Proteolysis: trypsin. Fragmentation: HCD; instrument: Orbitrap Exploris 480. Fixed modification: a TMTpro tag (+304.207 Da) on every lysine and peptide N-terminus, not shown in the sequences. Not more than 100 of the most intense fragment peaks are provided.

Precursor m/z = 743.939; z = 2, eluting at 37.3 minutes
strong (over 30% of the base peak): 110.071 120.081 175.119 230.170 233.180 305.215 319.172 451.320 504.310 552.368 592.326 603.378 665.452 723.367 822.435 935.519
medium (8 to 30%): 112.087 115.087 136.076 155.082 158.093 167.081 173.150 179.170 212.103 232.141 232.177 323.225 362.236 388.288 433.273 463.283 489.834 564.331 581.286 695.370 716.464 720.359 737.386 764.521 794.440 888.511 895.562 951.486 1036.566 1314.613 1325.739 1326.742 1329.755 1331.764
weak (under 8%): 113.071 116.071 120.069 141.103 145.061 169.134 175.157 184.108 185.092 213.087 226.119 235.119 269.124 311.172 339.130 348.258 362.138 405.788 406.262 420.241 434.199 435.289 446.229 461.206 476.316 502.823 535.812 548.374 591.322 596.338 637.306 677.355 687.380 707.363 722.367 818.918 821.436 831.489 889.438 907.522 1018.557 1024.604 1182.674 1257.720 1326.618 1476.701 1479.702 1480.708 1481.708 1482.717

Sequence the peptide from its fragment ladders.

Neutral precursor mass: 1485.863 Da, from m/z 743.939 at charge 2+.

y ladder, read from the C-terminal end, beginning with water plus a proton (19.018):
y1 451.320: +432.302 = K(+304.21)
y2 552.368: +101.048 = T
y3 665.452: +113.084 = L/I
y4 764.521: +99.069 = V
y5 895.562: +131.041 = M
y6 1024.604: +129.042 = E
Gap between the last y ion and the whole peptide (MH+): 462.27 = a gap consistent with A + S, or G + T, after taking off the terminal +304.21

Series: b; read from: N-terminus; start: a proton (1.007):
b1 362.236: +361.229 = G with the terminal +304.21
b2 463.283: +101.047 = T
b3 592.326: +129.043 = E
b4 723.367: +131.041 = M
b5 822.435: +99.068 = V
b6 935.519: +113.084 = L/I
b7 1036.566: +101.047 = T
(MH+ - H2O) less the final b ion: 432.29 = K(+304.21)

The matched sequence, GTEMVITK, has a theoretical mass of 1485.872 Da. The steps do not tell L from I, so the letters chosen there are not shown by the ladders.

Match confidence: 99%
Ions assigned: {"305.215": "intact tag", "362.138": "internal TEM", "362.236": "b1", "435.289": "a2", "451.320": "y1", "461.206": "internal TEMV", "463.283": "b2", "552.368": "y2", "564.331": "a3", "592.326": "b3", "665.452": "y3", "695.370": "a4", "723.367": "b4", "764.521": "y4", "794.440": "a5", "822.435": "b5", "895.562": "y5", "907.522": "a6", "935.519": "b6", "1018.557": "b7-H2O", "1024.604": "y6", "1036.566": "b7"}